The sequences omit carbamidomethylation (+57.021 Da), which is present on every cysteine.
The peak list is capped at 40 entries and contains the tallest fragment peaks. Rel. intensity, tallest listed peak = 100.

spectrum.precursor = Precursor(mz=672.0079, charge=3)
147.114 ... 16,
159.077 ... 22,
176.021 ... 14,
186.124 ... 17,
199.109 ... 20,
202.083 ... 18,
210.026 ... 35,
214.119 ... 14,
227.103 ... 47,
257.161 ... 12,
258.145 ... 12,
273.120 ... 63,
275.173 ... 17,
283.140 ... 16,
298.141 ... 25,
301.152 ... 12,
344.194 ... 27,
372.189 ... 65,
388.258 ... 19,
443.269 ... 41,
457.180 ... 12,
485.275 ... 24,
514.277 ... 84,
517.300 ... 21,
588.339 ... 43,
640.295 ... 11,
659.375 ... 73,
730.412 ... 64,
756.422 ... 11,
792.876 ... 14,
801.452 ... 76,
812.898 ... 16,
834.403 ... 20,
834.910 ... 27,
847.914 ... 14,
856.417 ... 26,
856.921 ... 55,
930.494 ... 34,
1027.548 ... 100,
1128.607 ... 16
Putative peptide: SANVINGTETPEAAAAELQK - very high, 99%
Mods: none; Chemical formula: C84H140N24O33; Mass error: +0.2 ppm; Measured neutral mass: 2013.002 Da; Stretches of unproven order: S1-A2, N6-T10
Fragment assignments:
- 147.114: y1
- 159.077: b2
- 186.124: internal NV-CO
- 199.109: internal TP
- 214.119: internal NV
- 227.103: internal PE
- 257.161: y2-H2O
- 258.145: y2-NH3
- 273.120: b3
- 275.173: y2
- 298.141: internal PEA
- 344.194: a4
- 372.189: b4
- 388.258: y3
- 485.275: b5
- 514.277: y10^2
- 517.300: y4
- 588.339: y5
- 659.375: y6
- 730.412: y7
- 801.452: y8
- 930.494: y9
- 1027.548: y10

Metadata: Digestion: trypsin. MS used: Q Exactive.